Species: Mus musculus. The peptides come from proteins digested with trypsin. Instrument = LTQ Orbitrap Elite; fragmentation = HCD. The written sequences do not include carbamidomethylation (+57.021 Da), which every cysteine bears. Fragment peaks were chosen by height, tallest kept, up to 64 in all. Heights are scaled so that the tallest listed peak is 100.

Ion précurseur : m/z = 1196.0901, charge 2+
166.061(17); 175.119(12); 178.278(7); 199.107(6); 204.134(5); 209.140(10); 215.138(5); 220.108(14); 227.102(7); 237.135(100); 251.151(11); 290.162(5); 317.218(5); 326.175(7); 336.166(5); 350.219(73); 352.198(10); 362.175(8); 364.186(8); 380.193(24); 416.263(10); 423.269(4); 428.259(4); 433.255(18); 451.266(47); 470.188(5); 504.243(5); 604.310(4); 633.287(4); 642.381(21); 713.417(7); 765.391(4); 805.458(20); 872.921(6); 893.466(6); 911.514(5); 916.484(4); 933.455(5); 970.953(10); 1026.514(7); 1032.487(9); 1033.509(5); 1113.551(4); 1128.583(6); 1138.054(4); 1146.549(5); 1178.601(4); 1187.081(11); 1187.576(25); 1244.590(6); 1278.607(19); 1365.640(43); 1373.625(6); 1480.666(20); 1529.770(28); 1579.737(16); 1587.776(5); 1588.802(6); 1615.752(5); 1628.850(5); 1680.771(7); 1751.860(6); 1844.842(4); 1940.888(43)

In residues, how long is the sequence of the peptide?
A total of 20 residues.

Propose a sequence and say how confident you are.
VHLTPYTVDSPTCDFLELQR
Probability: 99%

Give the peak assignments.
175.119	y1
199.107	int. TP
209.140	a2
215.138	int. LT
237.135	b2
251.151	int. HL
350.219	b3
352.198	int. HLT
364.186	int. YTV
416.263	y3
423.269	a4
433.255	b4-18
451.266	b4
805.458	y6
911.514	b8
970.953	y16^2
1026.514	b9
1113.551	b10
1138.054	y19-17^2
1146.549	y19^2
1187.081	precursor-18^2
1187.576	precursor-17^2
1278.607	y10
1365.640	y11
1480.666	y12
1579.737	y13
1680.771	y14
1940.888	y16